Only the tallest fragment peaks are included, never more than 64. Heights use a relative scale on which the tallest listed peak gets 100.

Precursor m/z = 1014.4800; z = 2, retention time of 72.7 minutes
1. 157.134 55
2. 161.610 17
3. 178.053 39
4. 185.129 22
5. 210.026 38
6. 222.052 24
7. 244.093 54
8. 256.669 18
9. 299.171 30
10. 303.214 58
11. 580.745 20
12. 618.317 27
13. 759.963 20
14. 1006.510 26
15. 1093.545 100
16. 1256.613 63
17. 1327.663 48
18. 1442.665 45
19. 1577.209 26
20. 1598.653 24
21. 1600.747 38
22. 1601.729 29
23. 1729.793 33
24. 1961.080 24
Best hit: ALNEGTDAYSSSLTEADRK
Probability: 99%
Elemental formula: C83H134N24O35; Calculated monoisotopic mass: 2026.9443 Da; Mass error: +0.5 ppm; Bonds covered: 10 of 18; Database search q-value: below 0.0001; Protein: Uncharacterized protein (LtaPh_3614700, A0A640KW39); Protein positions: 431-449; Measured neutral mass: 2026.945 Da; Order not fixed by the main ion series: A1-L2, G5-T6, S11-T14, E15-D17, R18-K19
Annotation:
ion	m/z
y10	1093.545
y11	1256.613
y2	303.214
a2	157.134
int NE	244.093
y12	1327.663
y13	1442.665
y15	1600.747
y16	1729.793
b3	299.171
y5	618.317
y9	1006.510
b2	185.129

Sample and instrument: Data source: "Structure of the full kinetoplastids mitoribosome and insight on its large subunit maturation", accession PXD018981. The study's record names Leishmania tarentolae and Trypanosoma cruzi cruzi. Proteins were cut into peptides with trypsin. The spectra come from Q Exactive, and fragmentation was by HCD.